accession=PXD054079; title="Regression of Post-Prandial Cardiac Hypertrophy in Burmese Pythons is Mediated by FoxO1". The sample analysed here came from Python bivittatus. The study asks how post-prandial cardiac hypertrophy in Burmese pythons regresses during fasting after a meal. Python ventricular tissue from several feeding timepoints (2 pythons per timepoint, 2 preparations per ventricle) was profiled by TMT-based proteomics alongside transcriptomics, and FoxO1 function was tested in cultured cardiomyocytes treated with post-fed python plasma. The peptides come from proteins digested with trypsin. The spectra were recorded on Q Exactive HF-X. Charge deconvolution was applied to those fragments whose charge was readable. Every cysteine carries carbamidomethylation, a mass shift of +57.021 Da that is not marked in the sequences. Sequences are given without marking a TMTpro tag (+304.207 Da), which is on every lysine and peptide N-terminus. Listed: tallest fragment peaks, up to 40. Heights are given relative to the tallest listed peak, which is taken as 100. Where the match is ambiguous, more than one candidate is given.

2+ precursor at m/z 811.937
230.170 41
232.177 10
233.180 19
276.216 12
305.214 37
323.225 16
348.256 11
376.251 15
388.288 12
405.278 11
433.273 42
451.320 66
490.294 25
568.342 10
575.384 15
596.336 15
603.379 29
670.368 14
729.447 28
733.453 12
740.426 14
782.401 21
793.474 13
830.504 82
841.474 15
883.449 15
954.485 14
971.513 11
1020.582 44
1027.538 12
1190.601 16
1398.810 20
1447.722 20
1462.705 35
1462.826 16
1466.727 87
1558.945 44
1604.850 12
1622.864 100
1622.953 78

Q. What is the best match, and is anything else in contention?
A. QYGETAW[+31.9898]K
Chance of being right: 90%

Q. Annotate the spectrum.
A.
- prec, 1622.864
- y1, 451.320
- b1, 433.273
- whole tag, 305.214
- b4, 782.401
- y7, 1190.601
- b2, 596.336
- b5, 883.449
- y4, 841.474
- y3, 740.426
- b6, 954.485
- y6, 1027.538
- a1, 405.278
- a2, 568.342